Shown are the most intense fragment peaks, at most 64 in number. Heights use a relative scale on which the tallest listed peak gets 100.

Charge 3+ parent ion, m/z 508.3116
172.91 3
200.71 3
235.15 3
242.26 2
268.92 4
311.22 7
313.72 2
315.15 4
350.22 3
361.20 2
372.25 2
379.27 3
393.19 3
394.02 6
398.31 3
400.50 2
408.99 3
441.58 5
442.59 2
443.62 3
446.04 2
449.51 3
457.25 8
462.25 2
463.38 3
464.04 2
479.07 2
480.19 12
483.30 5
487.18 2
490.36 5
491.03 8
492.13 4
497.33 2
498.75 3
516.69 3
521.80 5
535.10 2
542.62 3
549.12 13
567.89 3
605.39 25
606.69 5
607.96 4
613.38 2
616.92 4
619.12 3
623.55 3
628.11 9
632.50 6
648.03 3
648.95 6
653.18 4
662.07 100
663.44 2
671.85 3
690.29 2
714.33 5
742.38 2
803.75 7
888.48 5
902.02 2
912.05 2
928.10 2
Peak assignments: y9²⁺ (549.12), y10²⁺ (605.39), y11²⁺ (662.07), b10²⁺ (567.89), b11²⁺ (632.50)
ID: SIILITHKLDEIK, 99%
Modifications: none; Cleavages seen: 5 of 12; Order not shown by the fragments: S1-I2, I5-D10, I12-K13

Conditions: Sample source (organism): Trichococcus patagoniensis. Recorded for this sample: strain: DSM 18806T; material: cells; treatment: growth at 30 °C; extract: French press lysate, in-gel tryptic digest; fraction: gel slice b. Protease used: trypsin. Precursors were fragmented using CID; instrument: LTQ Orbitrap. Fragment m/z values are accurate only to about 0.5.